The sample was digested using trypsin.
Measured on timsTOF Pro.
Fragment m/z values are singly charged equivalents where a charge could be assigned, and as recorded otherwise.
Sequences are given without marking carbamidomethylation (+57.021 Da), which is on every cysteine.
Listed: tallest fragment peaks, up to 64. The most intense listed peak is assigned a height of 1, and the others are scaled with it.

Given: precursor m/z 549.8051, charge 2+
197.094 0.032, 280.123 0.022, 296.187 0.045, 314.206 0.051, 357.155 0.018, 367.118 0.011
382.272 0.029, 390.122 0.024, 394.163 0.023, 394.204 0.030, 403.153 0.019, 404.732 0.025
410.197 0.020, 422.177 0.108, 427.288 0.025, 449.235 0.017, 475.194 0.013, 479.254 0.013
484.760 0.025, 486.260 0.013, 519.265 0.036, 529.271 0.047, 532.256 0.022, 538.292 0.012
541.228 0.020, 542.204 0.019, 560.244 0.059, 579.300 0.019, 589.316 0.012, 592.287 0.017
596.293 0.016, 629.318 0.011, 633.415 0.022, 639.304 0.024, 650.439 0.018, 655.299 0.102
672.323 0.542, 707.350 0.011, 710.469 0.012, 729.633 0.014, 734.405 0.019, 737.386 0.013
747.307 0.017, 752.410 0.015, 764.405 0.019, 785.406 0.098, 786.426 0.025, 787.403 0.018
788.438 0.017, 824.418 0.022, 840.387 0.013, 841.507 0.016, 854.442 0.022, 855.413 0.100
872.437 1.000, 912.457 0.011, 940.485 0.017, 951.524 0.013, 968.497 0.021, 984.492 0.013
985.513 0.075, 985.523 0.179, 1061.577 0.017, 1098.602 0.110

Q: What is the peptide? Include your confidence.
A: LISIIHSCR, 99%

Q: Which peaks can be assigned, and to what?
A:
422.18  y3
280.12  y4++
672.32  y5
785.41  y6
872.44  y7
985.52  y8
314.21  b3
427.29  b4
541.23  y4-H2O
655.30  y5-NH3
855.41  y7-NH3
968.50  y8-NH3
1098.60  precursor

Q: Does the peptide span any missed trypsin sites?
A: No.

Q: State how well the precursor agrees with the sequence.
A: Referenced to the computed m/z of 549.8081, the error is -5.4 ppm.